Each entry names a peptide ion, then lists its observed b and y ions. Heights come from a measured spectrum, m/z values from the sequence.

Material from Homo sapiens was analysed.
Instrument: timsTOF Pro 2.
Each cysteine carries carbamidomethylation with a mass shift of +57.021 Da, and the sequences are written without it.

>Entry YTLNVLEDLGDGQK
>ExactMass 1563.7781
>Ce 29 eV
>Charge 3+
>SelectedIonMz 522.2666
idx	m/z	RA	label
1	504.24	633	y5
2	591.31	1000	b5
3	617.33	343	y6
4	704.40	604	b6
5	861.39	775	y8
6	948.47	544	b8
$$$$

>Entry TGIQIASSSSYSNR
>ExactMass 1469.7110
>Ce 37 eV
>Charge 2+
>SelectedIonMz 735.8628
idx	m/z	RA	label
1	272.16	424	b3
2	376.19	545	y3
3	400.22	771	b4
4	513.30	420	b5
5	539.26	480	y4
6	584.34	1000	b6
7	626.29	312	y5
8	671.37	468	b7
9	713.32	489	y6
10	800.35	273	y7
11	887.39	900	y8
12	932.47	255	b10
13	958.42	537	y9
14	1071.51	498	y10
15	1199.57	896	y11
$$$$

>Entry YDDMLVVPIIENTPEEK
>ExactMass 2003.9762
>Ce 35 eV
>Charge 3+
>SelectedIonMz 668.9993
idx	m/z	RA	label
1	276.16	313	y2
2	279.10	71	b2
3	394.12	572	b3
4	405.20	419	y3
5	502.25	1000	y4
6	525.16	381	b4
7	585.31	313	y10 2+
8	603.30	445	y5
9	634.84	392	y11 2+
10	638.25	581	b5
11	717.34	617	y6
12	737.32	363	b6
13	836.39	236	b7
14	846.38	289	y7
15	933.44	324	b8
16	959.47	354	y8
17	1046.52	366	b9
18	1072.55	269	y9
19	1169.60	348	y10
$$$$

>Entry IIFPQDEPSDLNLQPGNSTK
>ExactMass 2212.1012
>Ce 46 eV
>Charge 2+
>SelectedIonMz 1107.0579
idx	m/z	RA	label
1	603.31	878	y6
2	714.38	805	b6
3	731.37	821	y7
4	843.42	455	b7
5	940.48	870	b8
6	1027.51	1000	b9
$$$$

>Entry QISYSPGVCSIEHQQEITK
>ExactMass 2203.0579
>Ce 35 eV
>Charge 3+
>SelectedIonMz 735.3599
idx	m/z	RA	label
1	492.25	280	b4
2	579.28	307	b5
3	618.35	327	y5
4	686.83	324	y11 2+
5	736.36	658	y12 2+
6	746.40	419	y6
7	813.40	604	y14 2+
8	856.92	534	y15 2+
9	883.46	369	y7
10	938.45	419	y16 2+
11	981.96	1000	y17 2+
12	1012.51	183	y8
$$$$

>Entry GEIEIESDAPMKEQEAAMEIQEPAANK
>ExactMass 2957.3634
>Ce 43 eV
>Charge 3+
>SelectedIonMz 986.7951
idx	m/z	RA	label
1	261.16	692	y2
2	429.20	428	b4
3	500.28	599	y5
4	542.28	1000	b5
5	629.33	786	y6
6	636.82	813	y12 2+
7	671.32	769	b6
8	715.33	77	b13 2+
9	757.38	808	y7
10	758.36	511	b7
11	870.47	670	y8
12	873.38	406	b8
13	879.40	802	b16 2+
14	944.42	517	b9
15	999.51	819	y9
16	1007.98	758	y18 2+
17	1041.47	533	b10
18	1043.50	428	y19 2+
19	1044.96	659	b19 2+
20	1101.01	269	y20 2+
21	1101.50	549	b20 2+
22	1130.55	549	y10
23	1144.53	753	y21 2+
24	1201.59	505	y11
25	1209.05	621	y22 2+
$$$$